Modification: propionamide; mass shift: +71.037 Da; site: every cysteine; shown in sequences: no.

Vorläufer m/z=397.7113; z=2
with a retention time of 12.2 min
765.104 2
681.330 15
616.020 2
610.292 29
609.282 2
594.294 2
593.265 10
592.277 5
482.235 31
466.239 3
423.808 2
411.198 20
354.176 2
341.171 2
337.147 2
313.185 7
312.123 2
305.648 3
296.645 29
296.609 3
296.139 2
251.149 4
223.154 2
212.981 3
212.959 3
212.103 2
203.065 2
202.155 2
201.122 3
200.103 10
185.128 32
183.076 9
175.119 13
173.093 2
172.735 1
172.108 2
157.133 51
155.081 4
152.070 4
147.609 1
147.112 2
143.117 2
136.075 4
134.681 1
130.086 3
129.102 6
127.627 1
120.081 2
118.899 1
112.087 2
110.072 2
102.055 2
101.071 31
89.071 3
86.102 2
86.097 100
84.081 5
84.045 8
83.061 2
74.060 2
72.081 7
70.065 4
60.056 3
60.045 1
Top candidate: LAQYSGR (80%)
Precursor neutral mass: 793.408 Da
Annotated peaks: y1 175.119, y4 482.235, y5 610.292, y5(2+) 305.648, y6 681.330, y6(2+) 341.171, b2 185.128, b3 313.185, y5-18 592.277, y5-17 593.265, y5-18(2+) 296.645, a2 157.133, internal AQ-28 172.108, internal AQ 200.103, S immonium 60.045, Q-17 immonium 84.045, L/I immonium 86.097, Q immonium 101.071, R-17 immonium 112.087, Y immonium 136.075

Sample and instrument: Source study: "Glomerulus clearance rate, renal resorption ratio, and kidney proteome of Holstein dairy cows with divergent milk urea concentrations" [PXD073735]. Taxon: Bos taurus. Conditions of this sample: strain: German Holstein; material: kidney cortex and medulla; medium: total mixed ration, 15% crude protein. Peptides were produced with trypsin as the protease. Instrument: Q Exactive HF.